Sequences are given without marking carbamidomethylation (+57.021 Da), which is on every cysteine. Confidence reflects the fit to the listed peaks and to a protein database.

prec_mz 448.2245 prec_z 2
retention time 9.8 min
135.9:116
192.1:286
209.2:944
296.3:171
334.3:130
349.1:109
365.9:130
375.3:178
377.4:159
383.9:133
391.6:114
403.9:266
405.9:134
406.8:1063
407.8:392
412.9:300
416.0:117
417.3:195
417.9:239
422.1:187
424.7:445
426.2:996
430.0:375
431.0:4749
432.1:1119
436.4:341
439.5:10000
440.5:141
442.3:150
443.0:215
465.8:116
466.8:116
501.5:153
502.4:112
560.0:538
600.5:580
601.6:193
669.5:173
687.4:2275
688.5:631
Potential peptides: {"AHSVYYR": "95%"}
Formula: C41H58N12O11
Theoretical neutral mass: 894.4348 Da
Matched intensity: 53%
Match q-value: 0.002
Neutral mass: 894.434 Da
Order not fixed by the main ion series: V4-R7
Explained peaks: 600.5 [y4]; 687.4 [y5]; 412.9 [y6^2+]; 209.2 [b2]; 403.9 [y6-H2O^2+]; 439.5 [precursor-H2O^2+]; 601.6 [y4 iso1]; 688.5 [y5 iso1]

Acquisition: Digestion was done with trypsin. The mass spectrometer was LTQ Orbitrap. Fragment masses are of low resolution, good to about 0.5 m/z.